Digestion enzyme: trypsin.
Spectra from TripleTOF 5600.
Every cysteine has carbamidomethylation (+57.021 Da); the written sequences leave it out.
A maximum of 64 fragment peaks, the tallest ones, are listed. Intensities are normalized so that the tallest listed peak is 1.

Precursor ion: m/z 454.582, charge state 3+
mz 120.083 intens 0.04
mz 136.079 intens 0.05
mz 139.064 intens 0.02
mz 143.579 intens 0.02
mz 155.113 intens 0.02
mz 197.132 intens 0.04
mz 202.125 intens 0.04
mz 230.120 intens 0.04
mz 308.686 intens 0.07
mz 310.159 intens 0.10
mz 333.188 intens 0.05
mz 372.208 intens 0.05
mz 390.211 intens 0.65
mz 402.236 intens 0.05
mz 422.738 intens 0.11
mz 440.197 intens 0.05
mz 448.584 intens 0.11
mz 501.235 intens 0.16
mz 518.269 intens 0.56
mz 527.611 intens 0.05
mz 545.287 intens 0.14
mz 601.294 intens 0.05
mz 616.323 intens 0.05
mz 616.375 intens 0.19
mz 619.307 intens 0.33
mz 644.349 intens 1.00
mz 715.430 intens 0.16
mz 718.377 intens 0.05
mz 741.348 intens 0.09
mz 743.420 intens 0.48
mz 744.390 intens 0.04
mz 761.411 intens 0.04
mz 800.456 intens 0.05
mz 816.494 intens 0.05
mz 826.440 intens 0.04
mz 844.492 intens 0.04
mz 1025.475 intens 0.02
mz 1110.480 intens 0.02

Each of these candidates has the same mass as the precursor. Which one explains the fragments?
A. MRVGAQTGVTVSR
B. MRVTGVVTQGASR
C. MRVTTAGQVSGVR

The answer is B. b and y ions with a match: 1 for A, 10 for B and 0 for C.

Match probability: 99%
Interpreted peaks:
644.349 → b6
390.211 → y4
518.269 → y5
743.420 → b7
619.307 → y6
715.430 → a7
501.235 → y5-17
545.287 → b5
422.738 → b8^2
448.584 → p-18^3
310.159 → y6^2
333.188 → y3
601.294 → y6-18
718.377 → y7